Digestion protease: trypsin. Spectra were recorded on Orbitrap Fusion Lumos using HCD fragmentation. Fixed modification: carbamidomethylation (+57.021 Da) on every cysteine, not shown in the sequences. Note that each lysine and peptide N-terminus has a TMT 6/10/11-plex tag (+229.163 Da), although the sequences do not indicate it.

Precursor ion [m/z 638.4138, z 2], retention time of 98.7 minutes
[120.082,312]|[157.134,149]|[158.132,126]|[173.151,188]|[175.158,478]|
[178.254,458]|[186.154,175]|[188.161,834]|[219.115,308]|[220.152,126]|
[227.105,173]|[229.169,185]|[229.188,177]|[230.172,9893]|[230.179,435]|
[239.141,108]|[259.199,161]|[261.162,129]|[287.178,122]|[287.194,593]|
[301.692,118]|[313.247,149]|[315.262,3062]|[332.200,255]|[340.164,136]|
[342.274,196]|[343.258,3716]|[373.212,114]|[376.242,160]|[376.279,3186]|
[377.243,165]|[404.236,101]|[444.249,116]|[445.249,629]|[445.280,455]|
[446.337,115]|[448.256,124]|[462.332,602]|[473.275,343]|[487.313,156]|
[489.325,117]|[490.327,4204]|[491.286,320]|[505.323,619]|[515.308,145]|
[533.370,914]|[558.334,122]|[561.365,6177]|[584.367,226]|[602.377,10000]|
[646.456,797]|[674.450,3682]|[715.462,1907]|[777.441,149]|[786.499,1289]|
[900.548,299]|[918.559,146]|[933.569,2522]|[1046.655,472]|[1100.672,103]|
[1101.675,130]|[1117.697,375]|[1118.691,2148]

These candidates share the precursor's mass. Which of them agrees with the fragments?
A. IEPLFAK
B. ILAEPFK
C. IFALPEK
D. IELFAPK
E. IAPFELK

Final answer: C, IFALPEK. Matched fragment ions of the b and y series: 4 for A, 4 for B, 11 for C, 4 for D and 4 for E.

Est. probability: 0.99
What each peak is: 602.377: y3, 230.172: tag ion, 561.365: b3, 490.327: b2, 343.258: b1, 674.450: b4, 376.279: y1, 315.262: a1, 933.569: y6, 715.462: y4, 786.499: y5, 533.370: a3, 646.456: a4, 505.323: y2, 462.332: a2, 120.082: imm. F, 219.115: int FA, 900.548: b6, 332.200: int FAL, 584.367: y3-H2O, 227.105: int PE, 487.313: y2-H2O